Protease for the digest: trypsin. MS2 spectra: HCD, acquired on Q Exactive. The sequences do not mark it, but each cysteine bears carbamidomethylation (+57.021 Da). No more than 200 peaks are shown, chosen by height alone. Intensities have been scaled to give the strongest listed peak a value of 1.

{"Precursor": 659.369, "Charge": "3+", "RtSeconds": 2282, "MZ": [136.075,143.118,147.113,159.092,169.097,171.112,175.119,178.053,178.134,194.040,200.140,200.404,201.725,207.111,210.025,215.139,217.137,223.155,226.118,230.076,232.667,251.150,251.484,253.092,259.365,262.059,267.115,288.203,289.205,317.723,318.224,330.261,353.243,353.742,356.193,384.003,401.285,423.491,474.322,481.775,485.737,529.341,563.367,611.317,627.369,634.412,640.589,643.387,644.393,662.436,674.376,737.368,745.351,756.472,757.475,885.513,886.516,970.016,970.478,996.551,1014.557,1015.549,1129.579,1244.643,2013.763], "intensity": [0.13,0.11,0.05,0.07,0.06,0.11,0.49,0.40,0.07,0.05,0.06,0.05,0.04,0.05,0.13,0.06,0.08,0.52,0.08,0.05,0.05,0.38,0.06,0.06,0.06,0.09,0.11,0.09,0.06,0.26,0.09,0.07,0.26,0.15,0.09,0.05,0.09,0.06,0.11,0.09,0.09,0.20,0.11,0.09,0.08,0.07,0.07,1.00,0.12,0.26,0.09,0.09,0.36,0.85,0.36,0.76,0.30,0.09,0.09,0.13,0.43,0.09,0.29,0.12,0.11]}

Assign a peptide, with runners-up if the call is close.
HIKLAVANDEELNQLLR - very high, 99%

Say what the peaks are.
{"643.387": "y5+", "756.472": "y6+", "885.513": "y7+", "223.155": "a2+", "175.119": "y1+", "1014.557": "y8+", "251.150": "b2+", "757.475": "y6+ 13C", "886.516": "y7+ 13C", "1129.579": "y9+", "662.436": "b6+", "529.341": "y4+", "996.551": "y8-H2O+", "644.393": "y5+ 13C", "474.322": "b4-H2O+", "171.112": "int. AV", "563.367": "b5+", "143.118": "int. AV-CO", "356.193": "int. LNQ", "481.775": "b9++", "288.203": "y2+", "401.285": "y3+", "230.076": "int. ND"}